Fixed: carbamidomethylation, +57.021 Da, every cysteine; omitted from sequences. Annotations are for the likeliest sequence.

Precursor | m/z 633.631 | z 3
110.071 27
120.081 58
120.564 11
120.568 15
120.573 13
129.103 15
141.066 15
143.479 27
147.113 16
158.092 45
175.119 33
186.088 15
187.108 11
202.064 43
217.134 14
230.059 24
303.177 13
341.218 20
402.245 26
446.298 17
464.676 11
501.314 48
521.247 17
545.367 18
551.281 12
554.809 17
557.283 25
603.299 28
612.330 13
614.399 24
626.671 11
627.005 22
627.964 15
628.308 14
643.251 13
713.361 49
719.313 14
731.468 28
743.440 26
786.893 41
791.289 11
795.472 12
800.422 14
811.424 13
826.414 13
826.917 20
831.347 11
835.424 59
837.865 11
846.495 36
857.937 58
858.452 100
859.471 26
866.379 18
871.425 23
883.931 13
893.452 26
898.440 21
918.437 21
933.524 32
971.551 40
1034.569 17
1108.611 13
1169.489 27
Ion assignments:
y1 +R: 175.119
y2 +Q: 303.177
y3 +V: 402.245
y4 +V: 501.314
y5 +I: 614.399
y6 +E: 743.440
y8 +LD: 971.551
y9 +H: 1108.611
y9(2+): 554.809
y12(2+) +GME: 713.361
y13(2+) +F: 786.893
y14(2+) +P: 835.424
y14(3+): 557.283
b2 +CS[-18.0106]: 230.059
b7: 791.289
b8(2+) +H: 464.676
b11(2+) +LDE: 643.251
y1-NH3: 158.092
y14-H2O(2+): 826.414
a2: 202.064
precursor-NH3(3+): 627.964
Imm-H: 110.071
Imm-F: 120.081
y14-H2O(2+) iso1: 826.917
Call: CS[-18.0106]PFGMEHLDEIVVQR, 90%
PTMs: dehydration on S2
Bond coverage: 11 of 15
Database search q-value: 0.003
Source protein: Mitotic chromosome and X-chromosome-associated protein mix-1 (mix-1, Q09591)
Residues: 86-101
Taxon: Caenorhabditis elegans
Observed mass: 1897.871 Da
Residues whose order the peaks leave open: C1-S2, G5-E7, L9-D10

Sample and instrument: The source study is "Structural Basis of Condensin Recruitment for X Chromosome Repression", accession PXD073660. Taxon: Caenorhabditis elegans. Recorded for this sample: treatment: BS3 cross-linking; dose: 0.5 mM BS3; extract: in-gel trypsin digest of cross-linked bands. Peptides were generated by digestion with trypsin. The mass spectrometer used for acquisition was Orbitrap Ascend.